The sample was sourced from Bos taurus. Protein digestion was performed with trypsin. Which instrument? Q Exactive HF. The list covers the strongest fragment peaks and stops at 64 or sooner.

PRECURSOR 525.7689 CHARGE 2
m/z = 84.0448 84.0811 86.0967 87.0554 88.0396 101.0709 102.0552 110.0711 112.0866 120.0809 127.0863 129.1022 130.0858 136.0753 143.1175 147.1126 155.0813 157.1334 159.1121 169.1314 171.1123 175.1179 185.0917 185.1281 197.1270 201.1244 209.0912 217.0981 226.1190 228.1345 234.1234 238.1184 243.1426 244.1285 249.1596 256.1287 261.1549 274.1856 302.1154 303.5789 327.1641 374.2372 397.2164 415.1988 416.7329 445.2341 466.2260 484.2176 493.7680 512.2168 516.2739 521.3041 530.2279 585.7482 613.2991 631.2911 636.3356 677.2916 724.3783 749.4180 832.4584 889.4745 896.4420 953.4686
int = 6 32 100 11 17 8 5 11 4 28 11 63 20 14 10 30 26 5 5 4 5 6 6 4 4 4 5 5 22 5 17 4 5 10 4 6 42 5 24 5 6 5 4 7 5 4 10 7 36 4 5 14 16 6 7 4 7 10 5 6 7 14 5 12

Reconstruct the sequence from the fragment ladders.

Precursor (2+) at m/z 525.7689: neutral mass 1049.523 Da.

Here is the y series, read from the C-terminus and starting from water plus a proton (19.018):
y1 147.1126: +128.0948 = K
y2 261.1549: +114.0423 = N
y3 374.2372: +113.0823 = L/I
y4 521.3041: +147.0669 = F
y5 636.3356: +115.0315 = D
y6 749.4180: +113.0824 = L/I
y7 896.4420: +147.0240 = M(+15.99)
y8 953.4686: +57.0266 = G
Mass difference, last y ion to MH+: 97.06 = P

Start at 1.007 (a proton) and follow the b series from the N-terminus:
b2 155.0813: +154.0740 = a gap (could be G + P, in either order)
b3 302.1154: +147.0341 = M(+15.99)
b4 415.1988: +113.0834 = L/I
b5 530.2279: +115.0291 = D
b6 677.2916: +147.0637 = F
What is left from the last b ion to MH+ less water: 355.23 = an open gap

The matching sequence is PGM[Oxidation]LDFINK, which has a calculated mass of 1049.522 Da. Telling L from I takes more than these masses.

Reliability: confident, 99%
Assigned peaks: 86.0967 L/I immonium | 129.1022 y1-18 | 261.1549 y2 | 493.7680 parent-64^2+ | 84.0811 K-17 immonium | 147.1126 y1 | 120.0809 F immonium | 155.0813 b2 | 302.1154 b3 | 130.0858 y1-17 | 88.0396 D immonium | 530.2279 b5 | 521.3041 y4 | 889.4745 y8-64 | 953.4686 y8 | 87.0554 N immonium | 127.0863 a2 | 244.1285 y2-17 | 677.2916 b6 | 466.2260 b5-64 | 415.1988 b4 | 636.3356 y5 | 613.2991 b6-64 | 749.4180 y6 | 243.1426 y2-18 | 228.1345 int(IN) | 374.2372 y3 | 896.4420 y7 | 238.1184 b3-64 | 512.2168 b5-18